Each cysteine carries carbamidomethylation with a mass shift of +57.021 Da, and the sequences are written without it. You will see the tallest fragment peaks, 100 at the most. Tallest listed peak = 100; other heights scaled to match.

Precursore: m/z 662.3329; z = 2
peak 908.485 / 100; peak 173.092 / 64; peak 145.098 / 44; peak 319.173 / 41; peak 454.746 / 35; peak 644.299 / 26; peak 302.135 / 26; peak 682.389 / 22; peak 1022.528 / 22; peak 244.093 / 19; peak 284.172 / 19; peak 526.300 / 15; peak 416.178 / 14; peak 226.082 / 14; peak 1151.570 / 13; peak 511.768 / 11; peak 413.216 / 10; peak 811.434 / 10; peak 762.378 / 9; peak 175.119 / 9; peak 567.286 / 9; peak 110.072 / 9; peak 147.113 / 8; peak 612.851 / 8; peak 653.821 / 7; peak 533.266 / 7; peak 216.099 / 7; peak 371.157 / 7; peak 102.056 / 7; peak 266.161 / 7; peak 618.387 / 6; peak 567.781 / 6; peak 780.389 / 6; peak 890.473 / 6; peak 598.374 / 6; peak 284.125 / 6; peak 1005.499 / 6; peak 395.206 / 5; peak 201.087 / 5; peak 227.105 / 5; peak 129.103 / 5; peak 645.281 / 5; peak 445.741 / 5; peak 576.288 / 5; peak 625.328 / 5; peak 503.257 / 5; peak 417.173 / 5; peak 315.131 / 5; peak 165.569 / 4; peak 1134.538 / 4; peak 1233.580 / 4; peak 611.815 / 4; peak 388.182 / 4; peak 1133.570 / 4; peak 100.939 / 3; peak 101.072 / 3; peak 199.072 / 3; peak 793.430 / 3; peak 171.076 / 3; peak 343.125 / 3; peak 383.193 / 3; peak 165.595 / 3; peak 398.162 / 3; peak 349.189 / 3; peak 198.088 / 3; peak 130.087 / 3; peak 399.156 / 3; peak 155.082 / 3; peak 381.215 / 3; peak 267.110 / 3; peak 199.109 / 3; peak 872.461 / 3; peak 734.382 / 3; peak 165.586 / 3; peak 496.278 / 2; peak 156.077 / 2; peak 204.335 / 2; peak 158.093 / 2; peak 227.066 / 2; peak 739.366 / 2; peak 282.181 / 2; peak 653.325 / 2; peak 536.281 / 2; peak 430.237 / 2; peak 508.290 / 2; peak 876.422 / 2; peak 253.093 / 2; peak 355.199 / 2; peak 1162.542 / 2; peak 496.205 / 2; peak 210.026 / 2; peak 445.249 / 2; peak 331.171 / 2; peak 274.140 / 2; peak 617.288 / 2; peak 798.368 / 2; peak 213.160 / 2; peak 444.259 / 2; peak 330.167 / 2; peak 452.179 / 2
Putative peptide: TAENPEGVIEHK
Certainty: almost certain
Mods: none; Elemental formula: C56H90N16O21; Calculated monoisotopic mass: 1322.6466 Da; Precursor mass error: +3.5 ppm; Share of listed intensity explained: 72%; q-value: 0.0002; Peptide ends: one end was not made by the enzyme; Order taken from the database: T1-A2, G7-V8
Marked peaks:
immonium E: 102.056
immonium H: 110.072
y(1)-H2O+: 129.103
y(1)-NH3+: 130.087
a(2)+: 145.098
y(1)+: 147.113
b(2)-H2O+: 155.082
b(2)+: 173.092
int(PE-CO): 199.109
int(AE): 201.087
int(VI): 213.160
int(EN-CO): 216.099
int(EN-H2O): 226.082
int(PE): 227.105
int(EN): 244.093
y(2)-H2O+: 266.161
int(EH): 267.110
a(3)+: 274.140
b(3)-H2O+: 284.125
y(2)+: 284.172
b(3)+: 302.135
int(AEN): 315.131
int(PEGV): 383.193
a(4)+: 388.182
y(3)-H2O+: 395.206
b(4)-NH3+: 399.156
y(3)+: 413.216
b(4)+: 416.178
y(8)-H2O++: 445.741
y(8)++: 454.746
b(5)-NH3+: 496.205
int(PEGVI): 496.278
y(9)-NH3++: 503.257
y(4)-H2O+: 508.290
y(9)++: 511.768
y(4)+: 526.300
y(10)-H2O++: 567.286
y(10)-NH3++: 567.781
y(10)++: 576.288
prec-H2O++: 653.325
prec-NH3++: 653.821
y(6)+: 682.389
b(8)+: 798.368
y(7)+: 811.434
y(8)-H2O+: 890.473
y(8)+: 908.485
y(9)-NH3+: 1005.499
y(9)+: 1022.528
y(10)-H2O+: 1133.570
y(10)-NH3+: 1134.538
y(10)+: 1151.570

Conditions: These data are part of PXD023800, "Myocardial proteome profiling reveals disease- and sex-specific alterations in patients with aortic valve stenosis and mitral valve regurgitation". Sample organism: Homo sapiens. Recorded for this sample: run type: pooled QC; method: Q Exactive HF-X, label-free data-dependent acquisition, unfractionated. The digestion used trypsin. Fragmentation mode: HCD.